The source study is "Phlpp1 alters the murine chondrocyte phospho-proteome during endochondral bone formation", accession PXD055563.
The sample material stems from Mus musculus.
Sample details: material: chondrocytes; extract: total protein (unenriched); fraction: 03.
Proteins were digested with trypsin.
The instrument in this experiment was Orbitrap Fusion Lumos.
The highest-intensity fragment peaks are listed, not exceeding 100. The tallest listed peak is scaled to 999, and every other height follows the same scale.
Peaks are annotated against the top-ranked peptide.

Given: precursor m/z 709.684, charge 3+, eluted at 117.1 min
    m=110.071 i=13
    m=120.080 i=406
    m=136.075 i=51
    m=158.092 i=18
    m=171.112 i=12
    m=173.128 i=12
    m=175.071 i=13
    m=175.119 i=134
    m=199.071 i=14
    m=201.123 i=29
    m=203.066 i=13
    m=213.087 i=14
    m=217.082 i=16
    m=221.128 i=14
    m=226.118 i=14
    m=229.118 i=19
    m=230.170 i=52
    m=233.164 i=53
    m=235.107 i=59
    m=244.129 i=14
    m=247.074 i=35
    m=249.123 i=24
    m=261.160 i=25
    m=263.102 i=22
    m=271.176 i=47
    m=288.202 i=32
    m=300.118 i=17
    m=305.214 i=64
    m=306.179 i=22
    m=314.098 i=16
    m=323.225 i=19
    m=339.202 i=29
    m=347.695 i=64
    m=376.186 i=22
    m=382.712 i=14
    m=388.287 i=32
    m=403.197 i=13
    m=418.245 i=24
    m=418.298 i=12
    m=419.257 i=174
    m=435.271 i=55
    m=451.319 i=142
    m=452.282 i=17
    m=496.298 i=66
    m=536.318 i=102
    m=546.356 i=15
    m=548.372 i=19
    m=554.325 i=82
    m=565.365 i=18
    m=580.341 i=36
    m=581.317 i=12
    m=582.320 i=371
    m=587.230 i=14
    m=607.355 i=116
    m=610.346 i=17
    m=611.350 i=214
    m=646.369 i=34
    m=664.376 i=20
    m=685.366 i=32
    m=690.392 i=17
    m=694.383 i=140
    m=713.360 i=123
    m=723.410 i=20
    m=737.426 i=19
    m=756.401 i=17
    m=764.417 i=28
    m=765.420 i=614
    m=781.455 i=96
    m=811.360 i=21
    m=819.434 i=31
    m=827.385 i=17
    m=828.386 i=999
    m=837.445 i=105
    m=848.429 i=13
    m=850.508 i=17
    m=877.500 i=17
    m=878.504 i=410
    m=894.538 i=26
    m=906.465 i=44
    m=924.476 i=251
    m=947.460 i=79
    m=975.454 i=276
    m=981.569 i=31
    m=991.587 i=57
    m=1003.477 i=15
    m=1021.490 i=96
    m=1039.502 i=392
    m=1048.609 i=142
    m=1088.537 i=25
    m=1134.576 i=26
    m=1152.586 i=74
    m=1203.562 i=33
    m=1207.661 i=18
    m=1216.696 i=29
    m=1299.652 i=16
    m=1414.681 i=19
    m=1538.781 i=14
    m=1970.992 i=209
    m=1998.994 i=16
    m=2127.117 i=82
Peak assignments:
- y1, 175.119
- y2, 288.202
- y3, 435.271
- y4, 536.318
- y5, 607.355
- y7, 837.445
- y8, 924.476
- y9, 1039.502
- y10, 1152.586
- y11, 1299.652
- y12, 1414.681
- b1, 419.257
- b2, 582.320
- b3, 713.360
- b4, 828.386
- b5, 975.454
- b6, 1088.537
- b7, 1203.562
- y1-NH3, 158.092
- y2-NH3, 271.176
- y3-NH3, 418.245
- y6-H2O, 690.392
- y7-H2O, 819.434
- y8-H2O, 906.465
- y9-H2O, 1021.490
- y10-H2O, 1134.576
- b4-NH3, 811.360
- a2, 554.325
- a3, 685.366
- a5, 947.460
- DS-CO internal, 175.071
- SE-H2O internal, 199.071
- LD-CO internal, 201.123
- DS internal, 203.066
- SE internal, 217.082
- TF-CO internal, 221.128
- LD internal, 229.118
- FL-CO internal, 233.164
- DF-CO internal, 235.107
- MD internal, 247.074
- TF internal, 249.123
- FL internal, 261.160
- DF internal, 263.102
- DFL internal, 376.186
- Imm-F, 120.080
- Imm-Y, 136.075
- cleaved tag, 305.214
Suggested sequence: (+304.21)-NYMDFLDSETATFIR (confident)
Elemental formula: C89[13C]7H144N20[15N]2O30S
Bonds covered: 13 of 14
Precursor neutral mass: 2126.030 Da
Order taken from the database: E9-T10
Further peaks fit a co-eluting peptide: (+304.21)-FGANAILGVSLAVC(+57.02)K(+304.21) (3+), giving y1 451.319, b3 580.341, y2 611.350, b4 694.383, b5 765.420, y4 781.455, b6 878.504, y5 894.538, y6 981.569, b7 991.587, b8 1048.609